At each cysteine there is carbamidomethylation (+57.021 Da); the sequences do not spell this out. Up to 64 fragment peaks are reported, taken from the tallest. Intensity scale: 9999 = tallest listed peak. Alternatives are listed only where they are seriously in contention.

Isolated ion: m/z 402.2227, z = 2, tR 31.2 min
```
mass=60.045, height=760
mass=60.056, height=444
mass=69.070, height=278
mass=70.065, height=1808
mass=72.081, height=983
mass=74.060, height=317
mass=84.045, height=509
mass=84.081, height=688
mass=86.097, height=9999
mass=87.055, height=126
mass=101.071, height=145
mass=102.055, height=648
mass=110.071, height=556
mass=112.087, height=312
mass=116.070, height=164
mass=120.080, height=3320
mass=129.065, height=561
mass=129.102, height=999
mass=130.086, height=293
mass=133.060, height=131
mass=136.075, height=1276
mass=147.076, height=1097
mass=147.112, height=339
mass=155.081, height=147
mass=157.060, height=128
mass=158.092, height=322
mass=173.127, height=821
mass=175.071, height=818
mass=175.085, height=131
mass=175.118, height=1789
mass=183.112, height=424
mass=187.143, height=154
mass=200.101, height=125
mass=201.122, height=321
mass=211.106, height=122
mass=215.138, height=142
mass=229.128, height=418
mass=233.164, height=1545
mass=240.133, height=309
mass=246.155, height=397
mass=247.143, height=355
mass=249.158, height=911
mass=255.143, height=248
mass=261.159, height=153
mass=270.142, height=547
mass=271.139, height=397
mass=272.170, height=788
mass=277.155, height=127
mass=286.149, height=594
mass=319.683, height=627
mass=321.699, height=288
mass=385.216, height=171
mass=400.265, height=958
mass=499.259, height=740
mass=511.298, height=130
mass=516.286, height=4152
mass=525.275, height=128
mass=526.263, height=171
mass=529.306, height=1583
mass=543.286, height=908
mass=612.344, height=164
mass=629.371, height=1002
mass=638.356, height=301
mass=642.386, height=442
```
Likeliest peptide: SSINGVAR
ID confidence: 0.98
Bond coverage: 4 of 7 | Measured neutral mass: 802.431 Da | Stretches of unproven order: N4-V6
Annotation:
```
mass=60.045, height=760 "a1"
mass=60.056, height=444 "?"
mass=69.070, height=278 "?"
mass=70.065, height=1808 "?"
mass=72.081, height=983 "imm V"
mass=74.060, height=317 "?"
mass=84.045, height=509 "?"
mass=84.081, height=688 "?"
mass=86.097, height=9999 "imm L/I"
mass=87.055, height=126 "imm N"
mass=101.071, height=145 "?"
mass=102.055, height=648 "?"
mass=110.071, height=556 "?"
mass=112.087, height=312 "imm R-NH3"
mass=116.070, height=164 "?"
mass=120.080, height=3320 "?"
mass=129.065, height=561 "?"
mass=129.102, height=999 "?"
mass=130.086, height=293 "?"
mass=133.060, height=131 "?"
mass=136.075, height=1276 "?"
mass=147.076, height=1097 "a2"
mass=147.112, height=339 "?"
mass=155.081, height=147 "?"
mass=157.060, height=128 "b2-H2O"
mass=158.092, height=322 "y1-NH3"
mass=173.127, height=821 "int(SI-CO)"
mass=175.071, height=818 "b2"
mass=175.085, height=131 "?"
mass=175.118, height=1789 "y1"
mass=183.112, height=424 "int(SI-H2O)"
mass=187.143, height=154 "?"
mass=200.101, height=125 "?"
mass=201.122, height=321 "int(SI)"
mass=211.106, height=122 "?"
mass=215.138, height=142 "?"
mass=229.128, height=418 "y2-NH3"
mass=233.164, height=1545 "?"
mass=240.133, height=309 "?"
mass=246.155, height=397 "y2"
mass=247.143, height=355 "?"
mass=249.158, height=911 "?"
mass=255.143, height=248 "?"
mass=261.159, height=153 "?"
mass=270.142, height=547 "b3-H2O"
mass=271.139, height=397 "int(NGV)"
mass=272.170, height=788 "?"
mass=277.155, height=127 "?"
mass=286.149, height=594 "?"
mass=319.683, height=627 "?"
mass=321.699, height=288 "?"
mass=385.216, height=171 "y4-NH3"
mass=400.265, height=958 "?"
mass=499.259, height=740 "y5-NH3"
mass=511.298, height=130 "?"
mass=516.286, height=4152 "y5"
mass=525.275, height=128 "?"
mass=526.263, height=171 "?"
mass=529.306, height=1583 "?"
mass=543.286, height=908 "?"
mass=612.344, height=164 "y6-NH3"
mass=629.371, height=1002 "y6"
mass=638.356, height=301 "?"
mass=642.386, height=442 "?"
```

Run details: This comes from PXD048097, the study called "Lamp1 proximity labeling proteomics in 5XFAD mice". The sample comes from Mus musculus. Sample conditions: treatment: proximity labeling with Lamp1 bait. The proteins were cleaved with trypsin. Measured on Q Exactive (HCD).